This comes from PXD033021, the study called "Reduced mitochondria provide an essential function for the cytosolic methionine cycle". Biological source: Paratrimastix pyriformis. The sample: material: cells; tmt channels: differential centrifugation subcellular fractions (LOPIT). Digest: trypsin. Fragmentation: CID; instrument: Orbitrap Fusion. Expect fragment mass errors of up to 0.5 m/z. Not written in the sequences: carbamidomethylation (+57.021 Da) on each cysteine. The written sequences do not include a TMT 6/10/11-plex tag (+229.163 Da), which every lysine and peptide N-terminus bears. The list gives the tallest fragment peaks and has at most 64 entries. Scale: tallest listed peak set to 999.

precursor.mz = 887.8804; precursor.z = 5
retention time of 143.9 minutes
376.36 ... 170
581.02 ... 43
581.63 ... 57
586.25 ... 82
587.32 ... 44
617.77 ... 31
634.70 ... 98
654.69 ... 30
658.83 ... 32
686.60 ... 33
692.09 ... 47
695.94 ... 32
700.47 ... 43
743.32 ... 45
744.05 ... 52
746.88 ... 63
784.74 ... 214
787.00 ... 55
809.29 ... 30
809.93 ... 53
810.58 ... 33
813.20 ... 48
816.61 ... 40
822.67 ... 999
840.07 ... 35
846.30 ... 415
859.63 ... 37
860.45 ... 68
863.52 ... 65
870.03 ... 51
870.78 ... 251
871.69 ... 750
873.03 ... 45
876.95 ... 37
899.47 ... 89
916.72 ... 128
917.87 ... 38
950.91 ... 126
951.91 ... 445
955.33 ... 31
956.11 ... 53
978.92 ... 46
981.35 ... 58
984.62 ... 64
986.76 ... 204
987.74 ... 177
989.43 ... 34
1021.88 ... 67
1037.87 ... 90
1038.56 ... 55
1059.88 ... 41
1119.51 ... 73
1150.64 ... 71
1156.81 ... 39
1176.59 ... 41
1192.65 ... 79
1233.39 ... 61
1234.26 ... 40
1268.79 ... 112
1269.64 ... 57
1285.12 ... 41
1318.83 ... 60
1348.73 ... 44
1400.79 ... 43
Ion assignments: y1 376.36, y3 586.25, y4 700.47, y5 863.52, y12^2 822.67, y13^2 870.78, y14^2 950.91, y15^2 986.76, b14^2 1037.87, b16^3 784.74, b18^3 846.30, b19^3 899.47
Suggested sequence: HDIVDPIKLEVDQIYNLACPASPPHYQYNPIK
Estimated probability: 99%
Mods: only the fixed ones
Theoretical neutral mass: 4434.3655 Da
Error: +0.0 ppm
Cleavages seen: 10 of 31
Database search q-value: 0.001
Protein match: UDP-glucuronic acid decarboxylase 1 (PAPYR_10609, A0ABQ8U5L2)
Location: 68-99
Protein's organism: Paratrimastix pyriformis
Neutral mass: 4434.366 Da
Order not shown by the fragments: H1-I14, Y15-N16, A21-Q27, P30-I31